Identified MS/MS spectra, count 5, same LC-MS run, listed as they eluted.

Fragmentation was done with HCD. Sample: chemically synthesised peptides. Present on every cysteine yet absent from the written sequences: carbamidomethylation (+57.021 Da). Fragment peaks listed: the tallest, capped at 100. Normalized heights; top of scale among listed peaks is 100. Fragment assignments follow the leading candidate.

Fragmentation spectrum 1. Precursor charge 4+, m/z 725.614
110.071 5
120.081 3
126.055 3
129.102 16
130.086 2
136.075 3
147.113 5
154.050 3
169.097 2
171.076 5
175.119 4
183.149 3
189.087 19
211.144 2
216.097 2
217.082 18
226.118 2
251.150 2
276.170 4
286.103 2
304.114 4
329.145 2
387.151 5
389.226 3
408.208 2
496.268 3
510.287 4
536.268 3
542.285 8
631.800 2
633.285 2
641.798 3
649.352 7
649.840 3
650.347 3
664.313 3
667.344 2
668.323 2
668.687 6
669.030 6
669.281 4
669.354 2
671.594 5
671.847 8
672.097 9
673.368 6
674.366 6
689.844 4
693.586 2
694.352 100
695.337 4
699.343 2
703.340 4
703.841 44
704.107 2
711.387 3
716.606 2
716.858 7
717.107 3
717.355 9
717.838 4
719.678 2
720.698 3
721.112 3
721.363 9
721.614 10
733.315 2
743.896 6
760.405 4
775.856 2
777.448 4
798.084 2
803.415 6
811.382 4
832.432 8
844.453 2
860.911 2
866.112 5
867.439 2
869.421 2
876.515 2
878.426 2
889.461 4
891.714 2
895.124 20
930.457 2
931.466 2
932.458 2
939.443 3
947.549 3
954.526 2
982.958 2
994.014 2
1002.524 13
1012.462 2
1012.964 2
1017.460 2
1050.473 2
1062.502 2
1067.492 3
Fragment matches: Imm-H = 110.071, Imm-F = 120.081, y1-H2O = 129.102, y1-NH3 = 130.086, Imm-Y = 136.075, y1 = 147.113, a2 = 189.087, b2 = 217.082, b3-H2O = 286.103, b3 = 304.114, b4-H2O = 387.151, y7 2+ = 389.226, y4 = 408.208, y14 3+ = 496.268, y5 = 536.268, y6 = 649.352, y24 4+ = 649.840, y19 3+ = 668.687, y25 4+ = 671.594, y25 4+ 13C = 671.847, y25 4+ 13C2 = 672.097, y20 3+ = 711.387, precursor-H2O 4+ = 721.112, precursor-NH3 4+ = 721.363, precursor-NH3 4+ 13C = 721.614, y14 2+ = 743.896, y21 3+ = 760.405, b14 2+ = 775.856, y7 = 777.448, y22 3+ = 803.415, y23 3+ = 832.432, y24 3+ = 866.112, y8 = 876.515, y25 3+ = 895.124, y9 = 947.549, y19-NH3 2+ = 994.014, y19 2+ = 1002.524, b19 2+ = 1012.462, b19 2+ 13C = 1012.964, b10 = 1050.473
Candidates:
* SESTSEFKPGYSLHDTSVAVKIQSSSK (99%)
Order not shown by the fragments: S1-E2, P9-G10, Y11-L13, D15-V18

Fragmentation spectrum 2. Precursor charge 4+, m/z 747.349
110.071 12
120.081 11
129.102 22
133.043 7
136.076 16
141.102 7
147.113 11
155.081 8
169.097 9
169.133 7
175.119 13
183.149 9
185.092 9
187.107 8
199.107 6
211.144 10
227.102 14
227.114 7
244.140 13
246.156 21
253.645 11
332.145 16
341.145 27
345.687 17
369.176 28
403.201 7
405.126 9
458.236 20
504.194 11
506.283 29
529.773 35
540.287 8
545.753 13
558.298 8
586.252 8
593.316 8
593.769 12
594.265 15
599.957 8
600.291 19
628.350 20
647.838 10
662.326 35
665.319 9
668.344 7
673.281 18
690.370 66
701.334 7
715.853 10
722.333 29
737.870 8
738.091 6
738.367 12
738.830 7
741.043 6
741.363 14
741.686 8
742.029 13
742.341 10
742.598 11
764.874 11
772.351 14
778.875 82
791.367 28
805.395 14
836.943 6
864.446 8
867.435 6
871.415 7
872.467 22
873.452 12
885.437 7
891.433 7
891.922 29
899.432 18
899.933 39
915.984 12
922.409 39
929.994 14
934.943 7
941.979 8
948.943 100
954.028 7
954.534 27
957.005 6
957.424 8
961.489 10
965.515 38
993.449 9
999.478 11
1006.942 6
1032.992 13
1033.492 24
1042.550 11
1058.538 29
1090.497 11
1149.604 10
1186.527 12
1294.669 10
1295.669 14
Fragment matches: Imm-F = 120.081, y1 = 175.119, b2-NH3 = 227.114, b2 = 244.140, y2 = 246.156, PEN internal = 341.145, y4 = 458.236, y10 2+ = 545.753, y11-H2O 2+ = 593.769, y11-NH3 2+ = 594.265, y6 = 662.326, b18 3+ = 665.319, b13 2+ = 722.333, b14 2+ = 778.875, y7 = 791.367, b16 2+ = 891.922, y8 = 922.409, b17 2+ = 948.943, y9 = 993.449, b19 2+ = 1032.992, b19 2+ 13C = 1033.492, y10 = 1090.497, y11-H2O = 1186.527
Candidates:
* SRQNSATRPDNSEIPENPAMEGFPDAR (90%)
Order not shown by the fragments: S1-R2, Q3-E13, P15-E16, G22-F23, P24-D25

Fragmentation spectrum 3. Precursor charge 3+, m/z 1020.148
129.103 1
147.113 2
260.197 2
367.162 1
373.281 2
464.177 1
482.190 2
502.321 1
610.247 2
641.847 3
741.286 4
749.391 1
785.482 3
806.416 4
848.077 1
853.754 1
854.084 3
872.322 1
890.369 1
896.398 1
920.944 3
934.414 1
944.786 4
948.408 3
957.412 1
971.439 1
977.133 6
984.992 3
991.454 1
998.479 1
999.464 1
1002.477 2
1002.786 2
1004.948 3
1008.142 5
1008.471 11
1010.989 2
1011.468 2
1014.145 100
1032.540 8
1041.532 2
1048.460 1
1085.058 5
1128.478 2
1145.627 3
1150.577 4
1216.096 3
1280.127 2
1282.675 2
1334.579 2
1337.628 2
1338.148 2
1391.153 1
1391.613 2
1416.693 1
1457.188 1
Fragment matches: y1-H2O = 129.103, y1 = 147.113, y2 = 260.197, b4-H2O = 367.162, y3 = 373.281, b5-H2O = 482.190, y4 = 502.321, b6-H2O = 610.247, y11 2+ = 641.847, b7-H2O = 741.286, y13 2+ = 749.391, y7 = 785.482, y14 2+ = 806.416, b8-H2O = 872.322, y16 2+ = 920.944, y25 3+ = 944.786, b17-H2O 2+ = 948.408, b17 2+ = 957.412, y26 3+ = 977.133, y17 2+ = 984.992, b18-H2O 2+ = 1004.948, precursor-H2O 3+ = 1014.145, y9 = 1032.540, y18 2+ = 1041.532, b19-H2O 2+ = 1048.460, y19 2+ = 1085.058, b20-H2O 2+ = 1128.478, y10 = 1145.627, y20 2+ = 1150.577, y21 2+ = 1216.096, y22 2+ = 1280.127, y11 = 1282.675, b24-H2O 2+ = 1334.579, y23 2+ = 1337.628, b25-NH3 2+ = 1391.613, y25 2+ = 1416.693
Candidates:
* EPGTDQMMSLKNDNSQHLSCPSVELLK (99%)
Order not shown by the fragments: G3-T4, N12-D13, S15-Q16, S19-C20, P21-V23

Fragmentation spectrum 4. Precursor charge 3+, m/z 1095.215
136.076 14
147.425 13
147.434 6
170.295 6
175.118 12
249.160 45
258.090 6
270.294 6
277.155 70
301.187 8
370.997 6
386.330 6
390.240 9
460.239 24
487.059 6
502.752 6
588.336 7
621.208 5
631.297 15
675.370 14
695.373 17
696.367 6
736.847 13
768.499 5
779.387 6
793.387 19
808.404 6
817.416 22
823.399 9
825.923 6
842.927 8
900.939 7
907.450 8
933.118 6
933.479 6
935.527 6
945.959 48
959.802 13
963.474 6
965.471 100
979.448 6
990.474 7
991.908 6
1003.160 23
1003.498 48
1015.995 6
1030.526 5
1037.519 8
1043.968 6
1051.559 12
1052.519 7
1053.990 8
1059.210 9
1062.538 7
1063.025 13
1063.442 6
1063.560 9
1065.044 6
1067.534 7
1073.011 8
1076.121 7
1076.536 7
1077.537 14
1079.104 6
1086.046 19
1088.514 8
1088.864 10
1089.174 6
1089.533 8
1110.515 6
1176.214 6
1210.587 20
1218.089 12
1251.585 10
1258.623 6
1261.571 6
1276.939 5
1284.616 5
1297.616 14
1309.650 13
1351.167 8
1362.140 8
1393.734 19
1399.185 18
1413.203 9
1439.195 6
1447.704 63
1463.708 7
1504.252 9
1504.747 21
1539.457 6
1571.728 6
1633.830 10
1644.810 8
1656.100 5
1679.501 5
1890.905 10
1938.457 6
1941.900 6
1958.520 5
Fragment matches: Imm-Y = 136.076, a2 = 249.160, PC internal = 258.090, b2 = 277.155, b3 = 390.240, y4 = 460.239, y5 = 588.336, y6 = 675.370, y14-H2O 2+ = 808.404, y14 2+ = 817.416, y8 = 935.527, y16 2+ = 945.959, y25 3+ = 965.471, y9-H2O = 1077.537, b19-H2O 2+ = 1086.046, precursor-NH3 3+ = 1089.533, y10 = 1210.587, y21 2+ = 1251.585, y11 = 1309.650, b12 = 1393.734, y24 2+ = 1399.185, y25-NH3 2+ = 1439.195, y25 2+ = 1447.704, y26 2+ = 1504.252, b26 2+ = 1504.747, y14 = 1633.830, y16 = 1890.905
Candidates:
* YILPPVVKCHADPCPNIVDCFISKPSEK (90%)
Order not shown by the fragments: Y1-I2, P5-V7, K8-D12, P13-C14, P15-I17, D19-C20, F21-I22, P25-S26, E27-K28

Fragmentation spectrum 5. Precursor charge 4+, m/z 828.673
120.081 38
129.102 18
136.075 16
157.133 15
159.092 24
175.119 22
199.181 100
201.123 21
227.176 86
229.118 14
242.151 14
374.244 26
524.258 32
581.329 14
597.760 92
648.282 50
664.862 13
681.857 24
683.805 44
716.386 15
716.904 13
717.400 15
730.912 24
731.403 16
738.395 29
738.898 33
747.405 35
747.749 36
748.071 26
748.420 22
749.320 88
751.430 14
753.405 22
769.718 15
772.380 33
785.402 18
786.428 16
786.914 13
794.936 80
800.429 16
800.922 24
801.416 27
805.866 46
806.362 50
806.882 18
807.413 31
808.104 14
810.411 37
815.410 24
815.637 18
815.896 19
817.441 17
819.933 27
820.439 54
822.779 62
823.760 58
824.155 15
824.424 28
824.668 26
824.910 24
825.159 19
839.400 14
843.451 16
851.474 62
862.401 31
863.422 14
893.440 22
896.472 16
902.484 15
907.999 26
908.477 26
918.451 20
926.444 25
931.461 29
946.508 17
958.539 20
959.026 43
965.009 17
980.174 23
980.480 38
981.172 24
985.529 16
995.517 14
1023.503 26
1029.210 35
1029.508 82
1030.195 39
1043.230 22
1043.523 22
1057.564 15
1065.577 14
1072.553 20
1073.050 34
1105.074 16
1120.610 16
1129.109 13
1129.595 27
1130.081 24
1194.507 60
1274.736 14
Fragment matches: Imm-F = 120.081, Imm-W = 159.092, y1 = 175.119, a2 = 199.181, b2 = 227.176, b3 = 374.244, y4 = 524.258, b9 2+ = 581.329, y10 2+ = 597.760, y11 2+ = 648.282, y12 2+ = 683.805, b11 2+ = 730.912, y13 2+ = 749.320, y19 3+ = 769.718, b12-NH3 2+ = 786.428, b12 2+ = 794.936, y14 2+ = 805.866, y14 2+ 13C = 806.362, y20 3+ = 807.413, precursor-H2O 4+ = 824.155, precursor-NH3 4+ = 824.424, precursor-NH3 4+ 13C = 824.668, b13 2+ = 851.474, y15 2+ = 862.401, y16 2+ = 926.444, b15-NH3 2+ = 965.009, y10 = 1194.507, b10 = 1274.736
Candidates:
* ILFFNQEIRLWQLIMATPEENSNPHDR (99%)
Order not shown by the fragments: F4-E7, P18-N23, P24-D26